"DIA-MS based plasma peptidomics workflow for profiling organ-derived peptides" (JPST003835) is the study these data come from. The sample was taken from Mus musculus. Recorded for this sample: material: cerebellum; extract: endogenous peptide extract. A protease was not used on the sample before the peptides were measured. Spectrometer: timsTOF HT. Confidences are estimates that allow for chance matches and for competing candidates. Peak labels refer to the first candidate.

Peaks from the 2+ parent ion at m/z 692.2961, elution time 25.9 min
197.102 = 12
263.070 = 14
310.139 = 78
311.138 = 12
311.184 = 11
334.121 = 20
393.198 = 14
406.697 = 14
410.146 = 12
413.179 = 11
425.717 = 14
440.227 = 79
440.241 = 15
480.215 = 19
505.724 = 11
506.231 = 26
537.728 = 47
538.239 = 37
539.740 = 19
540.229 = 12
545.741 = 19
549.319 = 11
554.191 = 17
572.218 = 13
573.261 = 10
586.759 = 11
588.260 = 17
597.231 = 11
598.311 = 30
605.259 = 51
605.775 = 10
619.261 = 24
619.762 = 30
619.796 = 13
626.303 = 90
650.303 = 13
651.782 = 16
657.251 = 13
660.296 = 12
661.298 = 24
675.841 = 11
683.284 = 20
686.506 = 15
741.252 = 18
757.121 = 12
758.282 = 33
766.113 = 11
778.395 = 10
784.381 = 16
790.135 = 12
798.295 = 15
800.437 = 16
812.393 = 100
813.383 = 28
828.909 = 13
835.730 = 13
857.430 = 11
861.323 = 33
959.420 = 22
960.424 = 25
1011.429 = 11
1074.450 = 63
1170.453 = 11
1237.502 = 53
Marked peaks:
812.393,b6
626.303,b5
440.227,b4
310.139,y2
1074.450,b8
1237.502,b9
537.728,b8^2
758.282,y5
861.323,internal-PEWWM[+15.9949]D
619.762,b9^2 M+1
598.311,a5
960.424,b7 M+1
619.261,b9^2
959.420,b7
683.284,prec-H2O^2
334.121,internal-WM[+15.9949]
480.215,b7^2
741.252,y5-NH3
554.191,y4-H2O
263.070,internal-M[+15.9949]D
406.697,b6^2
197.102,b2-NH3
660.296,prec-CH4SO^2
1170.453,y8
311.184,b3
Top hit: GRPEWWM[+15.9949]DYQ
Probability: 99%
Lower-ranked matches: -
PTMs: oxidation on M7
Calculated mass: 1382.5714 Da
Mass error: +4.5 ppm
Matched intensity: 59%
Bond coverage: 8 of 9
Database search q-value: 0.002
Protein match: Proenkephalin-A (Penk, P22005)
Protein positions: 219-228
Protein's organism: Mus musculus
Observed mass: 1382.578 Da
Residues the ladder does not order: G1-R2